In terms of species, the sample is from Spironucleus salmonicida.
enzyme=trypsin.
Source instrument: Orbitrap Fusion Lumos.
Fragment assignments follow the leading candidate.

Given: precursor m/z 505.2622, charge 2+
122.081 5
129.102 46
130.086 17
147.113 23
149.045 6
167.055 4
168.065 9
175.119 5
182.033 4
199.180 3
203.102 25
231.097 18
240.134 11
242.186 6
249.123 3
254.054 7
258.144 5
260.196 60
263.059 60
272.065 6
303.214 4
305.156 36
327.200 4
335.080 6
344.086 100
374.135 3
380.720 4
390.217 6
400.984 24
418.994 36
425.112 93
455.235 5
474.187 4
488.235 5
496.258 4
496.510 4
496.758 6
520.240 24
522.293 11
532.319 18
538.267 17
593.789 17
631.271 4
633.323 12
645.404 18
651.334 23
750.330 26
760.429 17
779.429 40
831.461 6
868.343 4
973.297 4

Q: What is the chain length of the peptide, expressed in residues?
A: 8 residues long.

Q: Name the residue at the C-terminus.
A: K, lysine.

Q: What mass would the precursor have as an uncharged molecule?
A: Taking the proton mass 1.00728 off the m/z and then multiplying by 2 gives 1008.510 Da.

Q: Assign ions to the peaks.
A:
147.11 y1
260.20 y2
522.29 y4
651.33 y5
779.43 y6
390.22 y6^2+
231.10 b2
488.24 b4
750.33 b6
129.10 y1-H2O
130.09 y1-NH3
242.19 y2-H2O
633.32 y5-H2O
203.10 a2
496.26 prec-H2O^2+
520.24 internal KEFD

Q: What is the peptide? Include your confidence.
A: TEKEFDLK - 99%

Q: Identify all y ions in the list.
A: y1, y2, y4, y5 and y6.

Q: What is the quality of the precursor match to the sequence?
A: The error is -2.9 ppm, given a calculated m/z of 505.2637.

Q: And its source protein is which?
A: Dynein heavy chain (SS50377_20700, A0A9P8M0H3), residues 568 to 575 (not unique: other genes encoding it, 1).

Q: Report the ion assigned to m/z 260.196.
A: At m/z 260.196: y2, corresponding to the last 2 residues (LK), charge 1+.